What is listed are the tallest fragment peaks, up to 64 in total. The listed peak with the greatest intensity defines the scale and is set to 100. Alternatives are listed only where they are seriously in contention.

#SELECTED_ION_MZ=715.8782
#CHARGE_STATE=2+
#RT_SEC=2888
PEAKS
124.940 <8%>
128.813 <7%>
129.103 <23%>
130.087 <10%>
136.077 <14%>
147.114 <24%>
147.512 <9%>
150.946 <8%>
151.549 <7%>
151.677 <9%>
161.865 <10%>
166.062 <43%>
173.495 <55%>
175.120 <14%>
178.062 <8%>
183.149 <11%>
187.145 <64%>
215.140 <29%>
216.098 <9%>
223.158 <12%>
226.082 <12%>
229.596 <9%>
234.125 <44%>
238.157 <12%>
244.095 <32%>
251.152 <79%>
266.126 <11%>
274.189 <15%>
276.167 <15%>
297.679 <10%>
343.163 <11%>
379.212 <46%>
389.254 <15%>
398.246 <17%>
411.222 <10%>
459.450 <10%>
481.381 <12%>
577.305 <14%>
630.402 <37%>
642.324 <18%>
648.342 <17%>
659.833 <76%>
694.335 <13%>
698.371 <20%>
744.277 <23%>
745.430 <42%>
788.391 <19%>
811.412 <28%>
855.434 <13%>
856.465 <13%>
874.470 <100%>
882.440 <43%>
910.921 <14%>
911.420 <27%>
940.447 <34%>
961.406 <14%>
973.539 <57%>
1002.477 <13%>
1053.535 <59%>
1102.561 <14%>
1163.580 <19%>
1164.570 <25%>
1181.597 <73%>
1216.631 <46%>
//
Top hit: VDQLTQELDTLR
P(correct): 0.90
Also possible: none
Modified residues: none | Calculated mass: 1429.7413 Da | Share of listed intensity explained: 10% | Cleavages seen: 4 of 11 | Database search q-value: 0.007 | Source protein: CCAAT/enhancer-binding protein epsilon (Cebpe, Q6PZD9) | Position in protein: 250-261 | Taxon: Mus musculus | Stretches of unproven order: V1-Q3, L4-T5, Q6-D9, T10-L11
Interpreted peaks: {"175.120": "y_1 +R", "389.254": "y_3 +TL", "874.470": "y_7", "343.163": "b_3 +VDQ", "856.465": "y_7-H2O"}

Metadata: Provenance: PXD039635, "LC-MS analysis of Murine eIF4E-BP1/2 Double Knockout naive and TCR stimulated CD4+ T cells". The sample was taken from Mus musculus. The sample: material: CD4+ T cells. Proteins were cut into peptides with trypsin. The instrument in this experiment was Orbitrap Fusion.